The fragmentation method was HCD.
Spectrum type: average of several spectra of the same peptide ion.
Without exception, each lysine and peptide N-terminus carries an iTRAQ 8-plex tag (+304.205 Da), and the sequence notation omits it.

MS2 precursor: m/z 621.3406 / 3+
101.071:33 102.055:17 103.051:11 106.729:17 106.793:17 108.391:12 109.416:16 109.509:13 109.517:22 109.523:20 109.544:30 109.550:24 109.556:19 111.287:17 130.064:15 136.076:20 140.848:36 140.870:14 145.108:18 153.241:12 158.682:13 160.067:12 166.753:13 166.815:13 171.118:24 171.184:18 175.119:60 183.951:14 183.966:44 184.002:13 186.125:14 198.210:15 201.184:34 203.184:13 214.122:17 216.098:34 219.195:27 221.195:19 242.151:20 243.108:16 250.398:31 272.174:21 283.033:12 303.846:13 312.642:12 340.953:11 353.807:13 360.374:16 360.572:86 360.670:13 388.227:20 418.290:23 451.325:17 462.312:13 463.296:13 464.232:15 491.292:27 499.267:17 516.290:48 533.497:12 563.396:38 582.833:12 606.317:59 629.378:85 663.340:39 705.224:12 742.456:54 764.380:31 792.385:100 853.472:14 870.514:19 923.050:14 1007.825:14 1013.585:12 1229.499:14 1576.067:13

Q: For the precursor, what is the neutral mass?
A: 1861.000 Da = 3 × (m/z − 1.00728).

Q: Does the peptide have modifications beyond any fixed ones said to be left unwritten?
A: No.

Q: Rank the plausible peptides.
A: WDGELSQLLQNVR
Confidence: very high

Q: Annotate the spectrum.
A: Imm-Q = 101.071, Imm-E = 102.055, y1 = 175.119, y3 = 388.227, a1 = 463.296, b1 = 491.292, y4-NH3 = 499.267, y4 = 516.290, b2 = 606.317, y5 = 629.378, b3 = 663.340, y6 = 742.456, a4 = 764.380, b4 = 792.385, y7 = 870.514

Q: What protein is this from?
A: Heme oxygenase 1, chloroplastic (HO1, O48782), residues 232 to 244.

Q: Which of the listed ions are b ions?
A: b1, b2, b3 and b4.

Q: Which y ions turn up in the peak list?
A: y1, y3, y4, y5, y6 and y7.

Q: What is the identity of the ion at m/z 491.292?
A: The peak at m/z 491.292 is assigned to b1, which represents the first residue (W), charge 1+.